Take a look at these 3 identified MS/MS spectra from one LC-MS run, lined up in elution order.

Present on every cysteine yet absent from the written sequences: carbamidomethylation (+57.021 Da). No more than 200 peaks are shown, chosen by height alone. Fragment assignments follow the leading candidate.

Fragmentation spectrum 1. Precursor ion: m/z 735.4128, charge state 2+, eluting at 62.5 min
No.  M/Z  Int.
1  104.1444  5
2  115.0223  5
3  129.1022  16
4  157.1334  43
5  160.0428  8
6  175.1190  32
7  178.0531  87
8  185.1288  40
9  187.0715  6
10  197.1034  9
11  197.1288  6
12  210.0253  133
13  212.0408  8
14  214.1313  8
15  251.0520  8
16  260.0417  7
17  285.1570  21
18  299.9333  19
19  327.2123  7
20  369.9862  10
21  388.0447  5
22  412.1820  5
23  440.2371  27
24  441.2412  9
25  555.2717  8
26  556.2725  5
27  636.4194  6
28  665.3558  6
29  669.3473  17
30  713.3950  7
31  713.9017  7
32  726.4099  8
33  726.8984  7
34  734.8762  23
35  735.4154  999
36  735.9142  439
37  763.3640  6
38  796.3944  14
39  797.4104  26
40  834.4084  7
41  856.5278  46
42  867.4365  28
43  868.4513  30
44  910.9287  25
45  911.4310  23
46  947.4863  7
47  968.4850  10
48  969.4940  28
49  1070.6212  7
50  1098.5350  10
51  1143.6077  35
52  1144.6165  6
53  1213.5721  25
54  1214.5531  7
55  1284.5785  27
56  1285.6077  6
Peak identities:
m/z 175.1190: y1 +R
m/z 763.3640: y8
m/z 834.4084: y9 +A
m/z 947.4863: y10 +I
m/z 1143.6077: y12 +PV
m/z 214.1313: b2 +GR
m/z 327.2123: b3 +I
m/z 636.4194: b6 +PVI
m/z 197.1034: b2-NH3
m/z 726.4099: precursor-H2O(2+)
m/z 726.8984: precursor-NH3(2+)
m/z 735.4154: precursor(2+)
m/z 735.9142: precursor(2+) 13C
m/z 1144.6165: y12 13C
Ranking:
1. GRIPVIAGTGANSTR - probable
Elemental formula: C61H108N22O20
Bond coverage: 6 of 14
Protein's organism: Pseudomonas aeruginosa
Order taken from the database: G1-R2, P4-V5, G8-T14

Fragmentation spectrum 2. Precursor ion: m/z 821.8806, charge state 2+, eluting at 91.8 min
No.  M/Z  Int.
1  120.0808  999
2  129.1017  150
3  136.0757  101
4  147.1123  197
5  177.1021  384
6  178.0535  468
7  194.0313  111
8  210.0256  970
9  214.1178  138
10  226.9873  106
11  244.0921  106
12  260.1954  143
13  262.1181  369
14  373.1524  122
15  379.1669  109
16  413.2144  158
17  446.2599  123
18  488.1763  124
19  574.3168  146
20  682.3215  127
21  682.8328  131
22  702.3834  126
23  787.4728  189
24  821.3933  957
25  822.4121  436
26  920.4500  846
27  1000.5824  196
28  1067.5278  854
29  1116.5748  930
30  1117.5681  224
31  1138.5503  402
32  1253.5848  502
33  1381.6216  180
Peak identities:
m/z 147.1123: y1 +K
m/z 260.1954: y2 +L
m/z 446.2599: y4 +AD
m/z 574.3168: y5 +Q
m/z 702.3834: y6 +Q
m/z 920.4500: y8 +SM
m/z 1067.5278: y9 +F
m/z 1138.5503: y10 +A
m/z 1253.5848: y11 +D
m/z 1381.6216: y12 +Q
m/z 262.1181: b2 +FN
m/z 129.1017: y1-H2O
m/z 682.3215: y12-H2O(2+)
m/z 373.1524: b3-NH3
m/z 488.1763: b4-NH3
m/z 244.0921: int. QD
m/z 120.0808: imm F
Ranking:
1. FNQDAFSMQQADLK - secure
Elemental formula: C71H107N19O24S
Bond coverage: 10 of 13
Protein's organism: Pseudomonas aeruginosa
Order taken from the database: F1-N2, S7-M8, A11-D12

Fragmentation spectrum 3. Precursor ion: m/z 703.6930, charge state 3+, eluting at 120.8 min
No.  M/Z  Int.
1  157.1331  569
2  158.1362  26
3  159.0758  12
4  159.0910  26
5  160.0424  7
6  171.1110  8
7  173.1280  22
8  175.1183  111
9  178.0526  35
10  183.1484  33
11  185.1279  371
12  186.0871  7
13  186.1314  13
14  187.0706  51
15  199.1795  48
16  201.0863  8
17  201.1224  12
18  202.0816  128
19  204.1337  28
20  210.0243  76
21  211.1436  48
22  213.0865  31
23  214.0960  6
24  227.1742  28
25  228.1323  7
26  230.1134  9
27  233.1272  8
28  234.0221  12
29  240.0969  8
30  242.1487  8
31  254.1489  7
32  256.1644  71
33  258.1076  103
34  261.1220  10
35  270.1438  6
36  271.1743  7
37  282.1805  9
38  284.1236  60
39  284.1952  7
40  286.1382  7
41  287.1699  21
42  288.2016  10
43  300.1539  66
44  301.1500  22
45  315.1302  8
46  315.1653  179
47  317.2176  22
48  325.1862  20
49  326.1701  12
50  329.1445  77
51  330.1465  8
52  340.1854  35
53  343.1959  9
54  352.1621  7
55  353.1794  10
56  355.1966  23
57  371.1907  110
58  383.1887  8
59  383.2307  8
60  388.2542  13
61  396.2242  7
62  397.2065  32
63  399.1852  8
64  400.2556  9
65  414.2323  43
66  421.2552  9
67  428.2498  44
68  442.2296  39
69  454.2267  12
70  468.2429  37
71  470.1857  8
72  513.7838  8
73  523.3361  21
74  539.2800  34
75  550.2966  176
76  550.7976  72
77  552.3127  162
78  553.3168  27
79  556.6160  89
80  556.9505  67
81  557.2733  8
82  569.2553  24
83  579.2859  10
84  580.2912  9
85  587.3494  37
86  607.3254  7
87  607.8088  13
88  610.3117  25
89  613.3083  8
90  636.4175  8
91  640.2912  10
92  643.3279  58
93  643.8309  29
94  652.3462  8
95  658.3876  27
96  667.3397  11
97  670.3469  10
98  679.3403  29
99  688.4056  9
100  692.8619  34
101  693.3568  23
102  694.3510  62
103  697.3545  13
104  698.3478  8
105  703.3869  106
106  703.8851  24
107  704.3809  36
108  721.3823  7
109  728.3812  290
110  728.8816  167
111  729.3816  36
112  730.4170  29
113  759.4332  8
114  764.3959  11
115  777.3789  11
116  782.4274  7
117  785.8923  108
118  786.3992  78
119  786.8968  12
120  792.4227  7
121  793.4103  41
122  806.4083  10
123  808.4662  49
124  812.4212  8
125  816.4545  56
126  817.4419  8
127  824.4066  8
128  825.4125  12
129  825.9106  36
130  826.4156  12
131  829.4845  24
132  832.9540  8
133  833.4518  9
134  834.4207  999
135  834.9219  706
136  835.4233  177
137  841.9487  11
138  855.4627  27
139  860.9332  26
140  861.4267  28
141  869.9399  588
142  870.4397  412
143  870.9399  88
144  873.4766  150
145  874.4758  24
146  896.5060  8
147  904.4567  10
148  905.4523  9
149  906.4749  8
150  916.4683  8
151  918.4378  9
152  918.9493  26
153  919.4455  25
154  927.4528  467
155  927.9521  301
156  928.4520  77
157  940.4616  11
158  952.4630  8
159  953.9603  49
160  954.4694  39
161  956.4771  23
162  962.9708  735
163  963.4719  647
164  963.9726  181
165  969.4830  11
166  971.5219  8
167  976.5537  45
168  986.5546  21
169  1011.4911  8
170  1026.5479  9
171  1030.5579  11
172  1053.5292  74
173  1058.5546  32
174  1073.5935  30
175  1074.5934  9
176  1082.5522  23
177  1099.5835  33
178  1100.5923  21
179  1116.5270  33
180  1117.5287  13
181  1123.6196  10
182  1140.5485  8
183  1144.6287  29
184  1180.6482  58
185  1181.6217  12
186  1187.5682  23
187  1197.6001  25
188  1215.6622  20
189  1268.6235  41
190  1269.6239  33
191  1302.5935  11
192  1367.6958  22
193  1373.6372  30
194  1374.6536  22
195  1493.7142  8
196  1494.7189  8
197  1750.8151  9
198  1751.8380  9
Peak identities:
m/z 175.1183: y1 +R
m/z 288.2016: y2 +L
m/z 552.3127: y4 +TY
m/z 667.3397: y5 +D
m/z 1099.5835: y8 +LYR
m/z 550.2966: y8(2+)
m/z 607.8088: y9(2+) +D
m/z 643.3279: y10(2+) +A
m/z 692.8619: y11(2+) +V
m/z 728.3812: y12(2+) +A
m/z 785.8923: y13(2+) +D
m/z 834.4207: y14(2+) +P
m/z 869.9399: y15(2+) +A
m/z 927.4528: y16(2+) +D
m/z 962.9708: y17(2+) +A
m/z 185.1279: b2 +AL
m/z 256.1644: b3 +A
m/z 371.1907: b4 +D
m/z 442.2296: b5 +A
m/z 539.2800: b6 +P
m/z 824.4066: b9 +DAV
m/z 271.1743: y2-NH3
m/z 969.4830: y7-NH3
m/z 1082.5522: y8-NH3
m/z 1367.6958: y11-NH3
m/z 777.3789: y13-NH3(2+)
m/z 825.4125: y14-H2O(2+)
m/z 825.9106: y14-NH3(2+)
m/z 860.9332: y15-H2O(2+)
m/z 953.9603: y17-H2O(2+)
m/z 353.1794: b4-H2O
m/z 806.4083: b9-H2O
m/z 157.1331: a2
m/z 343.1959: a4
m/z 414.2323: a5
m/z 159.0758: int. AD-CO
m/z 171.1110: int. AV
m/z 187.0706: int. AD
m/z 213.0865: int. PD
m/z 242.1487: int. AVA
m/z 258.1076: int. ADA
m/z 284.1236: int. DAP
m/z 286.1382: int. DAV
m/z 300.1539: int. LAD
m/z 383.1887: int. PDAV
m/z 454.2267: int. PDAVA
m/z 569.2553: int. PDAVAD
m/z 158.1362: a2 13C
m/z 186.1314: b2 13C
m/z 550.7976: y8(2+) 13C
m/z 553.3168: y4 13C
m/z 643.8309: y10(2+) 13C
m/z 728.8816: y12(2+) 13C
m/z 729.3816: y12(2+) 13C2
m/z 786.3992: y13(2+) 13C
m/z 786.8968: y13(2+) 13C2
m/z 826.4156: y14-NH3(2+) 13C
m/z 834.9219: y14(2+) 13C
m/z 835.4233: y14(2+) 13C2
m/z 870.4397: y15(2+) 13C
m/z 870.9399: y15(2+) 13C2
m/z 927.9521: y16(2+) 13C
m/z 928.4520: y16(2+) 13C2
m/z 954.4694: y17-H2O(2+) 13C
m/z 963.4719: y17(2+) 13C
m/z 963.9726: y17(2+) 13C2
m/z 1100.5923: y8 13C
Ranking:
1. ALADAPDAVADLYRDTYLR - secure
Elemental formula: C93H145N25O31
Bond coverage: 14 of 18
Protein's organism: Pseudomonas aeruginosa
Order taken from the database: A1-L2, L12-R14, T16-Y17

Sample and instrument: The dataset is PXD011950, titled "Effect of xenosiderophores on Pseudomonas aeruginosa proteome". The sample analysed here came from Pseudomonas aeruginosa PAO1. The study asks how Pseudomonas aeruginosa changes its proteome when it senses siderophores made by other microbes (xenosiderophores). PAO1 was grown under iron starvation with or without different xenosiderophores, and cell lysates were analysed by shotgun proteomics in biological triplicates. Sample details: strain: PAO1; material: cell lysate; medium: iron-starvation medium. The digestion used trypsin. Note that the instrument was Q Exactive.